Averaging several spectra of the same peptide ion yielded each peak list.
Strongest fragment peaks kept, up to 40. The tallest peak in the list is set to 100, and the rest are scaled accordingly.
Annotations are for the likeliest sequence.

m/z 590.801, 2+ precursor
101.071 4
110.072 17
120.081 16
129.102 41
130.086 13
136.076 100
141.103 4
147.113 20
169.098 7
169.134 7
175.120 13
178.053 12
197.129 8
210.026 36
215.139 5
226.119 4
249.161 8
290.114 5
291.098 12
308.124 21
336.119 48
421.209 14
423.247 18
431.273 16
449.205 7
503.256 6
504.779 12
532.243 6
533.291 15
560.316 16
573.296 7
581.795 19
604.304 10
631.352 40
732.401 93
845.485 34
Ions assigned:
- y1, 147.113
- y3, 431.273
- y4, 560.316
- y5, 631.352
- y6, 732.401
- y7, 845.485
- y7²⁺, 423.247
- y8²⁺, 504.779
- y9²⁺, 533.291
- b3, 336.119
- b4, 449.205
- y1-H2O, 129.102
- y1-NH3, 130.086
- b5-H2O, 532.243
- a3, 308.124
- a4, 421.209
- precursor-H2O²⁺, 581.795
- internal-LT-H2O, 197.129
- internal-LT, 215.139
- immonium Q, 101.071
- immonium Y, 136.076
ID: N(+0.98)GYLTAEQRK (secure, 99%)
Mods: deamidation on N1
Molecular formula: C50H81N15O18

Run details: Species sampled: Escherichia coli. For these spectra the fragmentation method was HCD.